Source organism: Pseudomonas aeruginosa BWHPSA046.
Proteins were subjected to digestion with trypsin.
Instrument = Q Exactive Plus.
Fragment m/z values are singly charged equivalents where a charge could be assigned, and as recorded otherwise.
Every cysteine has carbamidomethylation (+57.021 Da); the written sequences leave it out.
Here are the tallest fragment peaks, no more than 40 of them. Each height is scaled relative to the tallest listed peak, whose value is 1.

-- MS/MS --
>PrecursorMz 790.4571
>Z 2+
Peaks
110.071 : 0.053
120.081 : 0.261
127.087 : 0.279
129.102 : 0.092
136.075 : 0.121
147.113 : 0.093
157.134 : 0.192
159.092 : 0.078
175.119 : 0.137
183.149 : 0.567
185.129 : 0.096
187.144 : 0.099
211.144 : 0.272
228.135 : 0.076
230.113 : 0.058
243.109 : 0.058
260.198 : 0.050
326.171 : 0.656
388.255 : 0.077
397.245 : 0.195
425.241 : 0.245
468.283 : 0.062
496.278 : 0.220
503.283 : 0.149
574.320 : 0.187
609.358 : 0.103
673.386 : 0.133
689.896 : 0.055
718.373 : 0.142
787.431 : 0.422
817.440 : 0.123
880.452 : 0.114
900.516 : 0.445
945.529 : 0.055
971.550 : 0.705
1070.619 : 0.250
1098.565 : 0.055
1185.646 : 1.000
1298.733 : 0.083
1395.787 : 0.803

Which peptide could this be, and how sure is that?
AIPIDVALNVADQLK, firm

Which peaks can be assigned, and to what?
- 147.11: y1+
- 260.20: y2+
- 388.26: y3+
- 503.28: y4+
- 574.32: y5+
- 673.39: y6+
- 787.43: y7+
- 900.52: y8+
- 971.55: y9+
- 1070.62: y10+
- 1185.65: y11+
- 1298.73: y12+
- 1395.79: y13+
- 185.13: b2+
- 609.36: b6+
- 129.10: y1-H2O+
- 157.13: a2+
- 183.15: internal-IP-CO
- 211.14: internal-IP
- 228.14: internal-LN
- 326.17: internal-PID
- 425.24: internal-PIDV
- 496.28: internal-PIDVA

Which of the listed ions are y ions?
y1, y2, y3, y4, y5, y6, y7, y8, y9, y10, y11, y12 and y13.

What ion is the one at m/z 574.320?
m/z 574.320 = y5+; the last 5 residues (ADQLK), charge 1+.